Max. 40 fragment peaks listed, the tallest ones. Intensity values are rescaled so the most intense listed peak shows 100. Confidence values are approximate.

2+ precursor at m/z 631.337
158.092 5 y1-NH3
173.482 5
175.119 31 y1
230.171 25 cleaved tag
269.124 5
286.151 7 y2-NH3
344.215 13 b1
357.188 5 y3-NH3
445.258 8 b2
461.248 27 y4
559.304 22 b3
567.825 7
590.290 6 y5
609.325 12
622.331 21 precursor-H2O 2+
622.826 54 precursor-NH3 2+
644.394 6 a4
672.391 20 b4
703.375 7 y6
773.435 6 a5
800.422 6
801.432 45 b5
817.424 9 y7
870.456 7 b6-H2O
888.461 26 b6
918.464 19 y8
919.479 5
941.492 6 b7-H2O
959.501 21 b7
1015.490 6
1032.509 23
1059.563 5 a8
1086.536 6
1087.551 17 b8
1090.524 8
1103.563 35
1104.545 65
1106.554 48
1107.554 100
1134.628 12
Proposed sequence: (+229.16)-NTNLESAQR
Match probability: 0.99
Molecular formula: C48[13C]4H89N16[15N]O19
Intensity explained: 55%
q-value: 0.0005
Protein: Calcium-transporting ATPase (CHLRE_16g681750v5, A0A2K3CV07)
Protein positions: 973-981
Species: Chlamydomonas reinhardtii
Precursor neutral mass: 1260.659 Da

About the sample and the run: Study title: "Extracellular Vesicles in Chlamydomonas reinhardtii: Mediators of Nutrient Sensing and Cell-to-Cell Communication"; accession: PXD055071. Species of origin: Chlamydomonas reinhardtii. Protein cleavage by trypsin. The fragmentation method was HCD, and the measurements were made on Orbitrap Fusion.